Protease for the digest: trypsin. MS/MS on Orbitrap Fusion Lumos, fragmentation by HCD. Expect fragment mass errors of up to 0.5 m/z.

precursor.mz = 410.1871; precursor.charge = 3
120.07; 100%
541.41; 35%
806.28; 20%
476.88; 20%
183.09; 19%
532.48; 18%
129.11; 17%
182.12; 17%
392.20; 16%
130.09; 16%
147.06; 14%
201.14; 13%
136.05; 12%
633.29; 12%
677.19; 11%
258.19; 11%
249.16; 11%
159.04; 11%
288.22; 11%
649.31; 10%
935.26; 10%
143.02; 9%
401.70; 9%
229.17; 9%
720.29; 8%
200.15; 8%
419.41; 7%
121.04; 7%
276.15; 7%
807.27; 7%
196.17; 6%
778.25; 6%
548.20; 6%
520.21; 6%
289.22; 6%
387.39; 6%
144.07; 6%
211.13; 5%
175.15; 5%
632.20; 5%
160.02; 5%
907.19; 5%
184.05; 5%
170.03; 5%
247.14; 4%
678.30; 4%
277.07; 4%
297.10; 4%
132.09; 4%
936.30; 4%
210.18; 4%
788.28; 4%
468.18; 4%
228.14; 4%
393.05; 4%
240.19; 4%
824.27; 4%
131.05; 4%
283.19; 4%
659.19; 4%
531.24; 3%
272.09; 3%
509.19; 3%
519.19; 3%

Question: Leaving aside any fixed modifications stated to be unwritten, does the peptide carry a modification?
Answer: None.

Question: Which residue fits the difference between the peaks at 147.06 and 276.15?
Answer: The residue matching the gap of 129.09 is glutamate (E), residue mass 129.04.

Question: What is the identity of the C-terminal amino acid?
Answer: K, that is, lysine.

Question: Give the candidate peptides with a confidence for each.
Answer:
1) FEDRFEEEK	near certain, 98%

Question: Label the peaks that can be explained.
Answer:
147.06  y1
276.15  y2
419.41  y6^2
476.88  y7^2
541.41  y8^2
392.20  b3
548.20  b4
824.27  b6
129.11  y1-18
258.19  y2-18
806.28  b6-18
249.16  a2
120.07  imm(F)
393.05  b3 iso1
807.27  b6-18 iso1

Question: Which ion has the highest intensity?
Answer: The ion at m/z 120.07 is imm(F), corresponding to the immonium ion of phenylalanine.

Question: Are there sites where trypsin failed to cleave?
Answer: n = 1; after R4.